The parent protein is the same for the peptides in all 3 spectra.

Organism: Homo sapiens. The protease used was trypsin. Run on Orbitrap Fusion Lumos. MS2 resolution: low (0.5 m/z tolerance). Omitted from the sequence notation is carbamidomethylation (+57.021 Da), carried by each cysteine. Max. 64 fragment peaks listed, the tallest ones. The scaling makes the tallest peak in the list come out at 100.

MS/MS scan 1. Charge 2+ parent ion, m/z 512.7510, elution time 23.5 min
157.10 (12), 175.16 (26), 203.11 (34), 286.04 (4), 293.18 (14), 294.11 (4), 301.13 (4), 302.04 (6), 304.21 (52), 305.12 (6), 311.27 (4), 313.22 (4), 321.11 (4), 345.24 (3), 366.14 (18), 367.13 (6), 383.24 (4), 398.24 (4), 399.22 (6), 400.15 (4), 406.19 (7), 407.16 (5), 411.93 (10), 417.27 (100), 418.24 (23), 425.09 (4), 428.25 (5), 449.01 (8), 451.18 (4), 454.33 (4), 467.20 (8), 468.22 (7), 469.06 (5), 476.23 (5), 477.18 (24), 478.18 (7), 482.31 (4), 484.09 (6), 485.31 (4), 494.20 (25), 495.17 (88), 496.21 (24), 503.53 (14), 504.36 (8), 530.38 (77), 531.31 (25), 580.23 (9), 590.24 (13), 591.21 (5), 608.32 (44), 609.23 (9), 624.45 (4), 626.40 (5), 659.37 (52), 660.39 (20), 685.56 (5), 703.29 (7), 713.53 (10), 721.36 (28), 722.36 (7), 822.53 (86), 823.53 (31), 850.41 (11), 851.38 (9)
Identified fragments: y1 +R = 175.16; y2 +E = 304.21; y3 +L = 417.27; y4 +I = 530.38; y5 +E = 659.37; y6 +Y = 822.53; y6^2+ = 411.93; b2 +SD = 203.11; b3 +Y = 366.14; b4 +E = 495.17; b5 +I = 608.32; b6 +L = 721.36; b7 +E = 850.41; y1-H2O = 157.10; y3-H2O = 399.22; b4-H2O = 477.18; b5-H2O = 590.24; b6-H2O = 703.29; a4 = 467.20; b3 M+1 = 367.13; y3 M+1 = 418.24; b4-H2O M+1 = 478.18; b4 M+1 = 496.21; y4 M+1 = 531.31; b5-H2O M+1 = 591.21; b5 M+1 = 609.23; y5 M+1 = 660.39; b6 M+1 = 722.36; y6 M+1 = 823.53
Plausible peptides: {"SDYEILER": 0.99}

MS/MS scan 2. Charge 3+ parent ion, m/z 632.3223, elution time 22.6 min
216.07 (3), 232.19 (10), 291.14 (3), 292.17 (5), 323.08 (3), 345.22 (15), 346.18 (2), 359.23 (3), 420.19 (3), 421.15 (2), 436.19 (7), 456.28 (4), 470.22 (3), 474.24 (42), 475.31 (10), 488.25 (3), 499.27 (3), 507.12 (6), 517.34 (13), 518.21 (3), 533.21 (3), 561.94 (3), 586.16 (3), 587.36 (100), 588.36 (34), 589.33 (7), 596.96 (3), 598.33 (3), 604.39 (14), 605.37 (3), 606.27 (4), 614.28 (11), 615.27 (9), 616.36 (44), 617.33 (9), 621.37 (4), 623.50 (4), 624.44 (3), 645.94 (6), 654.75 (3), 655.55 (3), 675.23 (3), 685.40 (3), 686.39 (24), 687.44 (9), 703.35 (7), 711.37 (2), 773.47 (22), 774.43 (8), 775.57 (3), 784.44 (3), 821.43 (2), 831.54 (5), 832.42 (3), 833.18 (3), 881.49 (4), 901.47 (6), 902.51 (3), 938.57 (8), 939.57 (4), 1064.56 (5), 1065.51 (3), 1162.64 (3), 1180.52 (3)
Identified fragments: y2 +GR = 232.19; y3 +L = 345.22; y4 +E = 474.24; y5 +I = 587.36; y6 +V = 686.39; y7 +S = 773.47; y8 +Q = 901.47; y9 +M[Dioxidation] = 1064.56; b3 +KTE = 359.23; b5 +SA = 517.34; b6 +V = 616.36; b7 +S = 703.35; b8 +Q = 831.54; b10^2+ +M[Dioxidation]Q = 561.94; b13^2+ +SVI = 711.37; y4-H2O = 456.28; b5-H2O = 499.27; b6-H2O = 598.33; b7-H2O = 685.40; y4 M+1 = 475.31; b5 M+1 = 518.21; y5 M+1 = 588.36; b6 M+1 = 617.33; y6 M+1 = 687.44; y7 M+1 = 774.43; y8 M+1 = 902.51; y9 M+1 = 1065.51
Plausible peptides: {"KTESAVSQM[Dioxidation]QSVIELGR": 0.90}

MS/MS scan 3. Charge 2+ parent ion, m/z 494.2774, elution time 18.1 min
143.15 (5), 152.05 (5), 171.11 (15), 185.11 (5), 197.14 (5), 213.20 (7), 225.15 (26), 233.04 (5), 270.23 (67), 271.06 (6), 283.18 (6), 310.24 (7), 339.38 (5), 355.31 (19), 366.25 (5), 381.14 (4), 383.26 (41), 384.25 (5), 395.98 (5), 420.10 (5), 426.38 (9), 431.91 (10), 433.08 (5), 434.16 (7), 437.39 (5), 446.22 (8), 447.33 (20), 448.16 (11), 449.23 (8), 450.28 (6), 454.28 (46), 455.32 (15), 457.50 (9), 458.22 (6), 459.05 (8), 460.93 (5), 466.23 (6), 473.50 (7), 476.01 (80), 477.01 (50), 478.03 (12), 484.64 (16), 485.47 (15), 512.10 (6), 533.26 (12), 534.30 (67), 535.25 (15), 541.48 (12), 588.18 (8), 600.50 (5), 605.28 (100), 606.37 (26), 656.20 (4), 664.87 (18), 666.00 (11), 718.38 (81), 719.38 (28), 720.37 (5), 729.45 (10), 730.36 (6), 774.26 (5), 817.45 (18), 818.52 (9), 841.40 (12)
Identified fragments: y4 = 447.33; y5 +S = 534.30; y6 +A = 605.28; y7 +L = 718.38; y8 +V = 817.45; b2 +GL = 171.11; b3 +V = 270.23; b4 +L = 383.26; b5 +A = 454.28; b6 +S = 541.48; b9 +DGQ = 841.40; a2 = 143.15; a4 = 355.31; b4 M+1 = 384.25; b5 M+1 = 455.32; y5 M+1 = 535.25; y6 M+1 = 606.37; y7 M+1 = 719.38; y8 M+1 = 818.52
Plausible peptides: {"GLVLASDGQK": 0.99}

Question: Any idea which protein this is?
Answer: Isoleucine--tRNA ligase, cytoplasmic (IARS1, P41252).

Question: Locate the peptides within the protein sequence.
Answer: SDYEILER (271-278), GLVLASDGQK (591-600), KTESAVSQMQSVIELGR (817-833).

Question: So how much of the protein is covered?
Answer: 35 of 1262 residues; coverage 3%.